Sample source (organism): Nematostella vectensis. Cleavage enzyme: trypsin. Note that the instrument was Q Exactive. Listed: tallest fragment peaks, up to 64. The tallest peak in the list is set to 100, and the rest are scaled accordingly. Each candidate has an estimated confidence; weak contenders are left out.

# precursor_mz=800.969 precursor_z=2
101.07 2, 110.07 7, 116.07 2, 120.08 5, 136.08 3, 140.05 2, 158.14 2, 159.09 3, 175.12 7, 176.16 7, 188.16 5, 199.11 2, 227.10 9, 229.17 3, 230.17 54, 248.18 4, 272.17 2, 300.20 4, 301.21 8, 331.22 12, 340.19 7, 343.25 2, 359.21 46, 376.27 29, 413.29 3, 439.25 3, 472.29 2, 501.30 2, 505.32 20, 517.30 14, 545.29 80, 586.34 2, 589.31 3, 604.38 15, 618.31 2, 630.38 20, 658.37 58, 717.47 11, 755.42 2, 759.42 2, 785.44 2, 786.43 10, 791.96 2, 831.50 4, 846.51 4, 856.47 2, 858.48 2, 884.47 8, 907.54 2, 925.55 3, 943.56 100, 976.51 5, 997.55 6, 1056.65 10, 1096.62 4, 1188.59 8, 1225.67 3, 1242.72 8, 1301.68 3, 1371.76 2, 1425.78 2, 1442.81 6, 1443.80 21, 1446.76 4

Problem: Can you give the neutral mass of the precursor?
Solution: 1599.923 Da, obtained as 2 × (m/z − 1.00728).

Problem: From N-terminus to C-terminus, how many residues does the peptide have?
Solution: Peptide length = 9 residues.

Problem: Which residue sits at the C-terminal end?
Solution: Lysine, K.

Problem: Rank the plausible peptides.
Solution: [+229.1629]-EWIPEIVEK[+229.1629]
Assignment confidence: 0.99

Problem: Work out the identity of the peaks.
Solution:
376.27	y1 +K[+229.1629]
505.32	y2 +E
604.38	y3 +V
717.47	y4 +I
846.51	y5 +E
943.56	y6 +P
472.29	y6^2
1056.65	y7 +I
1242.72	y8 +W
359.21	b1 +[+229.1629]-E
545.29	b2 +W
658.37	b3 +I
755.42	b4 +P
884.47	b5 +E
997.55	b6 +I
1096.62	b7 +V
1225.67	b8 +E
925.55	y6-H2O
331.22	a1
517.30	a2
630.38	a3
856.47	a5
791.96	precursor-H2O^2
199.11	int PE-CO
227.10	int PE
340.19	int IPE
439.25	int PEIV
159.09	Imm-W
230.17	tag ion

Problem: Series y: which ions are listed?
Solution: y1, y2, y3, y4, y5, y6, y7 and y8.